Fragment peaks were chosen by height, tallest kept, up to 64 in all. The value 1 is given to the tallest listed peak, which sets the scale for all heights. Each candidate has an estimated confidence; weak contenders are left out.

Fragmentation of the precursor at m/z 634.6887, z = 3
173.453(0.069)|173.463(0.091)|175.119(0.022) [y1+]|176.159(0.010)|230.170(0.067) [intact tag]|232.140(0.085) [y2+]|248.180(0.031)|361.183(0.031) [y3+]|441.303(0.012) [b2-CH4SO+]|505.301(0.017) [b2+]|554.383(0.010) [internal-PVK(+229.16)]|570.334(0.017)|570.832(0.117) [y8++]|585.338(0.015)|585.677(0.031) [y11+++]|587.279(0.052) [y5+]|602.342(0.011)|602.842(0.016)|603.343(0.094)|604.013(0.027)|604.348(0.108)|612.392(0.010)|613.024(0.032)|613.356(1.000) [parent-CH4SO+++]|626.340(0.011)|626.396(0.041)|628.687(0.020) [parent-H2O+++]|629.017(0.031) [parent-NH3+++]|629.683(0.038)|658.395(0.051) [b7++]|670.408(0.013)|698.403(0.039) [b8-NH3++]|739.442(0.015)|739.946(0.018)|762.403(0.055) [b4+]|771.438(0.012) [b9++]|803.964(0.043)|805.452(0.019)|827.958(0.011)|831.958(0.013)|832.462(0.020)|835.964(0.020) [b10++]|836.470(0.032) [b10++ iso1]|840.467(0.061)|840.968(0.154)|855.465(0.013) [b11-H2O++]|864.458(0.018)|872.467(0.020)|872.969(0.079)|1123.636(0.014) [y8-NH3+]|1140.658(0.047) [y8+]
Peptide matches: {"M(+15.99)K(+229.16)QEPVK(+229.16)PEEGR": 0.99}
Mods: oxidation on M1, a TMT 6/10/11-plex tag on K2 and a TMT 6/10/11-plex tag on K7 | Molecular formula: C76[13C]8H142N20[15N]2O25S | Monoisotopic mass: 1901.0446 Da | Error: -0.2 ppm | Matched intensity: 62% | Bond coverage: 7 of 11 | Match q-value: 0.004 | Protein: Transforming protein RhoA (RHOA, P61586) | Organism: Homo sapiens | Observed mass: 1901.044 Da | Order not shown by the fragments: Q3-E4, P5-K7, P8-E9

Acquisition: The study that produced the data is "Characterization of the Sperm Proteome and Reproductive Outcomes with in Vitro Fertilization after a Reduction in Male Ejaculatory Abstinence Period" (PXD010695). The analysed material came from Homo sapiens. The sample: material: sperm from semen; clinical group: normal. Protease used: trypsin. Instrument used: Orbitrap Fusion. Fragmentation used: HCD.